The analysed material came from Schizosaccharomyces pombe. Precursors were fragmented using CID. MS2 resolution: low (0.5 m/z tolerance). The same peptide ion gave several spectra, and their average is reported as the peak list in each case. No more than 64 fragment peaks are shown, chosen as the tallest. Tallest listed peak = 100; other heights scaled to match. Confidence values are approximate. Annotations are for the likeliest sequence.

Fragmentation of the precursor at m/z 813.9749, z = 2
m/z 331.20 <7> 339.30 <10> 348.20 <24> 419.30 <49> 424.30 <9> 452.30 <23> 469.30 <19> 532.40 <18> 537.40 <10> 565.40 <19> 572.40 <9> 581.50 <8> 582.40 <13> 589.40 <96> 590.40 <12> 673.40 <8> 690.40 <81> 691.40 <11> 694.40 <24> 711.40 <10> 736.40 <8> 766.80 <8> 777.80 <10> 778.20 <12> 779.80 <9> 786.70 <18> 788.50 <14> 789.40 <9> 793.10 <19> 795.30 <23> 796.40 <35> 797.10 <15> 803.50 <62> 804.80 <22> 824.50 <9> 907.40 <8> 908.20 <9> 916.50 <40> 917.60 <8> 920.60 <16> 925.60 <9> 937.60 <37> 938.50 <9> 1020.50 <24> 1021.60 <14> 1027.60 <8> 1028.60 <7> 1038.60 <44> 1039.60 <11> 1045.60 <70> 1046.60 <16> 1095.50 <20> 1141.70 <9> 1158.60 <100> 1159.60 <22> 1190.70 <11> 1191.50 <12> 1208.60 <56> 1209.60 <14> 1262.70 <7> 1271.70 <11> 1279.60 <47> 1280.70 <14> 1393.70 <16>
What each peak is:
- y3 +NSK, 348.20
- y4 +A, 419.30
- y5 +I, 532.40
- y6 +G, 589.40
- y7 +T, 690.40
- y8 +I, 803.50
- y9 +I, 916.50
- y10 +E, 1045.60
- y11 +I, 1158.60
- y12 +I, 1271.70
- b5, 469.30
- b6 +I, 582.40
- b7 +E, 711.40
- b8 +I, 824.50
- b9 +I, 937.60
- b10 +T, 1038.60
- b11 +G, 1095.50
- b12 +I, 1208.60
- b13 +A, 1279.60
- b14 +N, 1393.70
- y3-17, 331.20
- y6-17, 572.40
- y7-17, 673.40
- y10-18, 1027.60
- y11-17, 1141.70
- b4-17, 339.30
- b5-17, 452.30
- b6-17, 565.40
- b7-17, 694.40
- b9-17, 920.60
- b10-18, 1020.50
- b12-18, 1190.70
- b13-17, 1262.70
- p-18(2+), 804.80
- y6+i, 590.40
- y7+i, 691.40
- y9+i, 917.60
- b9+i, 938.50
- b10+i, 1039.60
- y10+i, 1046.60
- y11+i, 1159.60
- b12+i, 1209.60
- b13+i, 1280.70
Leading candidate: ALGNIIEIITGIANSK (confidence 99%)
Elemental formula: C72H127N19O23; Calculated monoisotopic mass: 1625.9352 Da; Intensity explained: 81%; Bond coverage: 11 of 15; From protein: Probable importin subunit beta-4 (kap123, O60100); Residues: 249-264; Taxon: Schizosaccharomyces pombe; Residues the ladder does not order: A1-N4, S15-K16